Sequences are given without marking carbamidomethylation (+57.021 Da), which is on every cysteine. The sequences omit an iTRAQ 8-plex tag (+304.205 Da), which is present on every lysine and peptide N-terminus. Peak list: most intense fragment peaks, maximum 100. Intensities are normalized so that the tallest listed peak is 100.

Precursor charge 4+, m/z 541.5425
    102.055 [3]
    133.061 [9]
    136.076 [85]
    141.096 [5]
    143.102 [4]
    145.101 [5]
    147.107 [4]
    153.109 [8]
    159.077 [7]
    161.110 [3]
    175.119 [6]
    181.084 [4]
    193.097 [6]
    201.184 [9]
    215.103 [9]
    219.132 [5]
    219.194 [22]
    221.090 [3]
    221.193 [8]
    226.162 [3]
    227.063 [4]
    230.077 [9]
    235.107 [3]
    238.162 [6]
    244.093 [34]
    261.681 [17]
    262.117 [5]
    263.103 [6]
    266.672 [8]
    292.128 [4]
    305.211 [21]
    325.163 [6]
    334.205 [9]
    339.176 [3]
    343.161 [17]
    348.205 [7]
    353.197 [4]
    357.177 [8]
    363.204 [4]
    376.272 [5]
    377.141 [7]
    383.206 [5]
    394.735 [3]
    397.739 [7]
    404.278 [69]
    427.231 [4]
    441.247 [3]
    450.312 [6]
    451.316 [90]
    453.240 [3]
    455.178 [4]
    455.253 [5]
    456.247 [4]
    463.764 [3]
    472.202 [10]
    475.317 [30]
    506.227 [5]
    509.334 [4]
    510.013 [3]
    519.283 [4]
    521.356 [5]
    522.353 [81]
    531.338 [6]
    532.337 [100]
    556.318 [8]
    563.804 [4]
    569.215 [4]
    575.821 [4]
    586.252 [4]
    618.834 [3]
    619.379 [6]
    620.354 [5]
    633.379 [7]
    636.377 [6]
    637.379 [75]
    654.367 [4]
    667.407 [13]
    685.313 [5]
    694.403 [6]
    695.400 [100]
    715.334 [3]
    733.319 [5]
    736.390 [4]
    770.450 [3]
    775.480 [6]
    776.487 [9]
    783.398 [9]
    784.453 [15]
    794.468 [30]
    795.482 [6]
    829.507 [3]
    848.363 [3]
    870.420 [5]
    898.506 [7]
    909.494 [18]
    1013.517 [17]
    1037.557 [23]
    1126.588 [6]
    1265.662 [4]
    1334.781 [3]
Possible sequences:
  VAGYVDQLDNFDAK (high)
Modifications: only the fixed ones; Formula: C83[13C]14H151N23[15N]2O30; Calculated monoisotopic mass: 2162.1469 Da; Bonds covered: 13 of 13; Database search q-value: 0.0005; From protein: Clathrin heavy chain (CHC, B7G4Y3); Location: 1036-1049; Species: Phaeodactylum tricornutum; Residues whose order the peaks leave open: none
Fragment matches:
451.316  y1
226.162  y1++
522.353  y2
261.681  y2++
637.379  y3
784.453  y4
1013.517  y6
563.804  y7++
404.278  b1
475.317  b2
532.337  b3
695.400  b4
794.468  b5
909.494  b6
1037.557  b7
1265.662  b9
620.354  y3-NH3
667.407  a4
193.097  int GY-CO
215.103  int VD
221.090  int GY
230.077  int DN
235.107  int FD-CO
244.093  int DQ
262.117  int NF
263.103  int FD
292.128  int AGY
343.161  int VDQ
357.177  int DQL
377.141  int DNF
456.247  int VDQL
472.202  int DQLD
136.076  immonium Y
305.211  whole tag

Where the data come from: Sample source (organism): Phaeodactylum tricornutum. Experimental condition: material: cells. Cleaved with trypsin. Data were collected on LTQ Orbitrap Velos.